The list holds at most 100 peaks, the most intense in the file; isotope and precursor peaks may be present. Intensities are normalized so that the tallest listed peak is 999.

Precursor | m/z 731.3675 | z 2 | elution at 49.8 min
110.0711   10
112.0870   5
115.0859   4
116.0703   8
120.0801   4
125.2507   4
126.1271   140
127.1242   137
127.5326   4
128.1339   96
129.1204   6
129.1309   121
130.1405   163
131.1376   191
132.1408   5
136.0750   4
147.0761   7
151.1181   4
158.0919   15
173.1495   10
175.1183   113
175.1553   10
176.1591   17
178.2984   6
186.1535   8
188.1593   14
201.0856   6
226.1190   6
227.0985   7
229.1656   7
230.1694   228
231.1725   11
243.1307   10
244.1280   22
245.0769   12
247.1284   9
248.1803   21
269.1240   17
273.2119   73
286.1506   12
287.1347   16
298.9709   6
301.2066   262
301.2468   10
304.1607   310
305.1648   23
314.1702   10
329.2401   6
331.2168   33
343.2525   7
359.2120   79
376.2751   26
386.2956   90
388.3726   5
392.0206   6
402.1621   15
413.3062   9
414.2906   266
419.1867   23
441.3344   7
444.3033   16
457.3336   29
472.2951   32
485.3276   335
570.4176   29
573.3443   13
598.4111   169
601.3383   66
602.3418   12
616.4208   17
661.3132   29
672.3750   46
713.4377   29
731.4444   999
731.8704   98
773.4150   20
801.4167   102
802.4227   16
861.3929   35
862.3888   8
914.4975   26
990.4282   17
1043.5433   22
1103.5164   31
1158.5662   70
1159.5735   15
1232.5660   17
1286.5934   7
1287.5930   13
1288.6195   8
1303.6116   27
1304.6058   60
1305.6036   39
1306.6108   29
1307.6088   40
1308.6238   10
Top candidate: (tmt)-ELEAELEDER
Est. probability: 0.99
Modified residues: a TMT 6/10/11-plex tag on the N-terminus
Calculated monoisotopic mass: 1460.7198 Da
Precursor error: +0.5 ppm
Share of listed intensity explained: 44%
Bonds covered: 9 of 9
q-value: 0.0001
Precursor neutral mass: 1460.720 Da
Order not fixed by the main ion series: none
Annotated peaks: 112.0870 [R-NH3 immonium], 126.1271 [reporter], 127.1242 [reporter], 128.1339 [reporter], 129.1309 [reporter], 130.1405 [reporter], 131.1376 [reporter], 132.1408 [reporter isotope], 158.0919 [y1-NH3], 175.1183 [y1], 230.1694 [whole tag], 231.1725 [whole tag isotope], 286.1506 [y2-H2O], 287.1347 [y2-NH3], 304.1607 [y2], 305.1648 [y2 isotope], 314.1702 [int. LEA], 331.2168 [a1], 359.2120 [b1], 402.1621 [y3-NH3], 419.1867 [y3], 444.3033 [a2], 472.2951 [b2], 573.3443 [a3], 601.3383 [b3], 602.3418 [b3 isotope], 661.3132 [y5], 672.3750 [b4], 801.4167 [b5], 802.4227 [b5 isotope], 861.3929 [y7], 862.3888 [y7 isotope], 914.4975 [b6], 990.4282 [y8], 1043.5433 [b7], 1103.5164 [y9], 1158.5662 [b8], 1159.5735 [b8 isotope]

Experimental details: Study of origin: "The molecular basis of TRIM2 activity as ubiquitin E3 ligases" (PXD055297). The study covers Homo sapiens and Mus musculus. The sample: method: TMT isobaric labelling, high pH reversed-phase fractionation, nanoLC-MS/MS DDA; fraction: fraction 11. The peptides result from digestion with trypsin. Ion dissociation was performed by HCD.